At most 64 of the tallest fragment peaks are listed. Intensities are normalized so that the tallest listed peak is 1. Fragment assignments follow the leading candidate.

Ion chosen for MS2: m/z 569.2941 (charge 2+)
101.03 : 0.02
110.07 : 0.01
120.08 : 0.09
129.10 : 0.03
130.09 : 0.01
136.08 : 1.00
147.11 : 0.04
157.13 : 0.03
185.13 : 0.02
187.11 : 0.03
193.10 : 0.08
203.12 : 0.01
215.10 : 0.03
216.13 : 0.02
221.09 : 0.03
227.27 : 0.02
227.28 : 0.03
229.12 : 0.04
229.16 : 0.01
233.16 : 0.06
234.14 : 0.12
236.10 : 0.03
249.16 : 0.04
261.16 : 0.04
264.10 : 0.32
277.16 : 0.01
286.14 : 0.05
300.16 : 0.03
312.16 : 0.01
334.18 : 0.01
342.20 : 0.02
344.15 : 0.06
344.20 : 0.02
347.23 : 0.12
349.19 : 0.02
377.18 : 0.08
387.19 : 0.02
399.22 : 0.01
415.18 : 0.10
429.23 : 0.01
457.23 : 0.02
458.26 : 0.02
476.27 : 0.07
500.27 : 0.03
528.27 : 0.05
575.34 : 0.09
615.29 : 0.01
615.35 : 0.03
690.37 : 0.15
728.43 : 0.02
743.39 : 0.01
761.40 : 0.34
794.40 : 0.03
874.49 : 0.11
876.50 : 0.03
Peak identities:
101.03  b(1)
129.10  y(1)-H2O
130.09  y(1)-NH3
136.08  Y immonium
147.11  y(1)
157.13  internal LA-CO
185.13  internal LA
187.11  internal DV-CO
215.10  internal DV
216.13  y(2)-H2O
229.12  internal VE
234.14  y(2)
236.10  a(2)
249.16  internal YL-CO
264.10  b(2)
277.16  internal YL
286.14  internal ADV
300.16  internal LAD
342.20  internal VEL
344.15  internal DVE
347.23  y(3)
349.19  a(3)
377.18  b(3)
399.22  internal LADV
415.18  internal ADVE
429.23  y(8)-NH3 2+
457.23  internal DVEL
458.26  y(4)-H2O
476.27  y(4)
575.34  y(5)
690.37  y(6)
743.39  y(7)-H2O
761.40  y(7)
874.49  y(8)
Peptide matches:
  [+43.0058]-GYLADVELSK (prob. 0.85)
Error: +2.0 ppm
Matched intensity: 83%
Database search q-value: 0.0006
Neutral mass: 1136.574 Da

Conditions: The proteins underwent trypsin digestion. Frag. method: HCD.